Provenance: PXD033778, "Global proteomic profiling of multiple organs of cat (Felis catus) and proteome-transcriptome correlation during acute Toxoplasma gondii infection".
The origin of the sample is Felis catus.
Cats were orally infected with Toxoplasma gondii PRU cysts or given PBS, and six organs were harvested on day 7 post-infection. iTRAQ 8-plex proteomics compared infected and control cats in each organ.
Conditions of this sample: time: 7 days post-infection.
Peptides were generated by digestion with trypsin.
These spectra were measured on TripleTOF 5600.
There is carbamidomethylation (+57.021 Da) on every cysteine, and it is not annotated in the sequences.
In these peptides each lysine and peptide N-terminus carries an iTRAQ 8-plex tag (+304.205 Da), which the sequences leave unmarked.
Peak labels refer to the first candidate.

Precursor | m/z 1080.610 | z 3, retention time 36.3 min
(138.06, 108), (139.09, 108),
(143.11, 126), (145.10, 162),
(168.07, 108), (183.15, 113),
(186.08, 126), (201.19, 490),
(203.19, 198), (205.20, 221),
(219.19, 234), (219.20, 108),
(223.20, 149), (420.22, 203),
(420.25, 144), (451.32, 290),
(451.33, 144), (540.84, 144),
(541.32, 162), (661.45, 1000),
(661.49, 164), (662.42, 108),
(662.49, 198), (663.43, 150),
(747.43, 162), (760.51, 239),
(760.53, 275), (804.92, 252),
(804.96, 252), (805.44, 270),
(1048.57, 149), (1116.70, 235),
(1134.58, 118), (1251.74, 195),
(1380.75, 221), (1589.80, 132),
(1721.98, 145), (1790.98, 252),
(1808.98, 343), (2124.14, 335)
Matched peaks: b1 = 420.25; y1 = 451.32; y3 = 661.45; b8++ = 747.43; y4 = 760.53; b9++ = 804.92; y7 = 1116.70; b6 = 1251.74; b7 = 1380.75; b10 = 1721.98; b11-H2O = 1790.98; b11 = 1808.98; b14 = 2124.14
Leading candidate: DKLDGNELDLSLSDLNEVPIK - confident
Theoretical neutral mass: 3238.8065 Da; Explained intensity: 45%; Bond coverage: 11 of 20; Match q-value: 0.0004; Protein: Leucine rich repeat containing 59 (LRRC59, A0ABI8ADK7); Species: Felis catus; Neutral mass: 3238.808 Da